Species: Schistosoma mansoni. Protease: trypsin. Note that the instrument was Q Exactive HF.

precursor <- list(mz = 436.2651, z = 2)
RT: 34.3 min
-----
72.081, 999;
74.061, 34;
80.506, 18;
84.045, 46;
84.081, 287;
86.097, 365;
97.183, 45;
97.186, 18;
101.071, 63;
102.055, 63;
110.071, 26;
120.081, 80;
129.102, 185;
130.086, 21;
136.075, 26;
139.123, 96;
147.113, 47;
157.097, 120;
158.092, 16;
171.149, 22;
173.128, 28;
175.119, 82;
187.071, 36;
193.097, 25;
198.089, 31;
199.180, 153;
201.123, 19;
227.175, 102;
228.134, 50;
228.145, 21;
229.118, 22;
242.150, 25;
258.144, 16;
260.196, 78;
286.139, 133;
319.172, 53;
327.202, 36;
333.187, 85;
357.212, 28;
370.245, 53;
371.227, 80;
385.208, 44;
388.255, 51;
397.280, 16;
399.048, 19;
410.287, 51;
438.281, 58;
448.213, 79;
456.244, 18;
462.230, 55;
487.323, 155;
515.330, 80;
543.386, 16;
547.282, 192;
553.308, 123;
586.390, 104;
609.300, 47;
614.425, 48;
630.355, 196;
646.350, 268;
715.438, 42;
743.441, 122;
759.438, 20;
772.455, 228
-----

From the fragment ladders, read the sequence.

The precursor appears at m/z 436.2651 with charge 2+; its neutral mass is 870.516 Da.

y ions read from the C-terminal end; the starting point is water plus a proton (19.018):
y1 147.113: +128.095 = K
y2 260.196: +113.083 = L/I
y3 388.255: +128.059 = Q
y4 487.323: +99.068 = V
y5 586.390: +99.067 = V
y6 715.438: +129.048 = E
y7 772.455: +57.017 = G
MH+ minus the last y ion: 99.07 = V

In the b series, reading runs from the N-terminus and begins at a proton (1.007):
b? 157.097: +156.090 = possibly R, or G + V (order not shown)
b? 286.139: +129.042 = E
b? 385.208: +99.069 = V

The spectrum matches VGEVVQLK, whose calculated mass is 870.517 Da. These steps cannot tell L from I.

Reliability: high, 99%
Peaks accounted for:
72.081: imm. V
86.097: imm. L/I
84.081: imm. K-NH3
772.455: y7
129.102: a2
487.323: y4
286.139: b3
157.097: b2
586.390: y5
371.227: y3-NH3
260.196: y2
101.071: imm. Q
102.055: imm. E
370.245: y3-H2O
388.255: y3
228.134: int. VQ
147.113: y1
84.045: imm. E-H2O
385.208: b4
715.438: y6
327.202: int. VVQ
187.071: int. GE
357.212: a4
242.150: int. QL
229.118: int. EV
130.086: y1-NH3
201.123: int. EV-CO
456.244: int. EVVQ
258.144: a3
Probably co-isolated: RAPIDM(ox)FEGTR/3 at m/z 436.88, with y1 175.119, b2 228.145, y3 333.187, b4 438.281, y4 462.230, b5 553.308, y5 609.300